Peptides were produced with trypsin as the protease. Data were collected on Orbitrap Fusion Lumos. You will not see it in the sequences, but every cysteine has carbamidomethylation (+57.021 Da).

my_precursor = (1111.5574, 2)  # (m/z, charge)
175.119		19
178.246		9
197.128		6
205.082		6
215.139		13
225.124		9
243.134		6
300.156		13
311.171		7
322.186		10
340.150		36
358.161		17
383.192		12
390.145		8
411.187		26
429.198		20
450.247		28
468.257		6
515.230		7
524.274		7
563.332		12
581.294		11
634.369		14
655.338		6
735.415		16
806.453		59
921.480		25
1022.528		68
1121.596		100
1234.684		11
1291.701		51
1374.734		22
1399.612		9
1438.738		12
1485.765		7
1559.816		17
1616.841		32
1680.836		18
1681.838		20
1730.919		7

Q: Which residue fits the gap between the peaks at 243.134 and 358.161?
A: The spacing of 115.027 matches aspartate (D), whose residue mass is 115.027.

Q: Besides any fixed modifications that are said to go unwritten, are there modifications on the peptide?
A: Yes, the peptide is modified: oxidation on M9.

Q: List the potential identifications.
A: EIDALGGQM[+15.9949]GIVTDATAIQFR, secure

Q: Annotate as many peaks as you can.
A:
  175.119 y_1
  215.139 a_2
  225.124 b_2-18
  243.134 b_2
  300.156 int. IDA
  322.186 y_2
  340.150 b_3-18
  358.161 b_3
  390.145 int. GGQM[+15.9949]
  411.187 b_4-18
  429.198 b_4
  450.247 y_3
  524.274 b_5-18
  563.332 y_4
  581.294 b_6-18
  634.369 y_5
  735.415 y_6
  806.453 y_7
  921.480 y_8
  1022.528 y_9
  1121.596 y_10
  1234.684 y_11
  1291.701 y_12
  1374.734 y_13-64
  1438.738 y_13
  1559.816 y_15-64
  1616.841 y_16-64
  1680.836 y_16
  1681.838 y_16+i

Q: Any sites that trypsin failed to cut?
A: No site was missed.